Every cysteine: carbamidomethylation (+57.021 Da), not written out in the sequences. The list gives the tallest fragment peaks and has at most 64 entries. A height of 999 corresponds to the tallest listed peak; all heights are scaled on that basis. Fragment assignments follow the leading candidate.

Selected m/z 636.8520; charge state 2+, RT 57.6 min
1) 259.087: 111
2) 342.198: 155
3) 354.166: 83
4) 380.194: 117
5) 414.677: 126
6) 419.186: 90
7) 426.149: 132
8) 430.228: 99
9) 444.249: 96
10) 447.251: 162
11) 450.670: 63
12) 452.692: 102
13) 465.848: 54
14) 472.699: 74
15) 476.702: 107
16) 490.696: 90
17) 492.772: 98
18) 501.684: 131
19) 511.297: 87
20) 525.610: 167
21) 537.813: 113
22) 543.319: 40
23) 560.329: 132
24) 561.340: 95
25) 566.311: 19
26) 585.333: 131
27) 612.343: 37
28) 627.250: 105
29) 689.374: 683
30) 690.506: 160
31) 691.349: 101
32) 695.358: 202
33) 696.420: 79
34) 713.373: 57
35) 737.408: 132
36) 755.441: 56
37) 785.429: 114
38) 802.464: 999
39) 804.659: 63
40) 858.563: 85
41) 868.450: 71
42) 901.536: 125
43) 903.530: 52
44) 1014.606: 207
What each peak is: 447.251 = y_4, 560.329 = y_5, 689.374 = y_6, 802.464 = y_7, 901.536 = y_8, 1014.606 = y_9, 259.087 = b_2, 713.373 = b_6, 430.228 = y_4-NH3, 543.319 = y_5-NH3, 785.429 = y_7-NH3, 354.166 = b_3-H2O, 566.311 = b_5-H2O, 695.358 = b_6-H2O, 342.198 = internal ELV
Ranking:
  EELVLELQTAK: high, 99%
Modifications: none
Elemental formula: C56H97N13O20
Calculated monoisotopic mass: 1271.6973 Da
Precursor mass error: -6.2 ppm
Intensity explained: 53%
Bonds covered: 6 of 10
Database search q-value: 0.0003
Protein's organism: Bos taurus
Neutral mass: 1271.689 Da

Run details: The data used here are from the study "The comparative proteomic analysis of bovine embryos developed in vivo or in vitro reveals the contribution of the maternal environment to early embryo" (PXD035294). Organism(s): Bos taurus. The study compares the proteome of bovine embryos developed in vivo (recovered from superovulated, inseminated donors) with embryos produced in vitro, to assess the maternal contribution to early development. Pools of 4 grade-1 embryos at five stages (4-6 cell, 8-12 cell, morula, compact morula, blastocyst) were analysed by label-free quantitative nanoLC-MS/MS, with 3-4 pools per origin and stage. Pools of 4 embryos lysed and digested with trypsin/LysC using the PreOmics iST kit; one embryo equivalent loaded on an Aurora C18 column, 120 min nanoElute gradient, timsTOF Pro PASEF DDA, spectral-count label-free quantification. Digest: trypsin. MS used: timsTOF.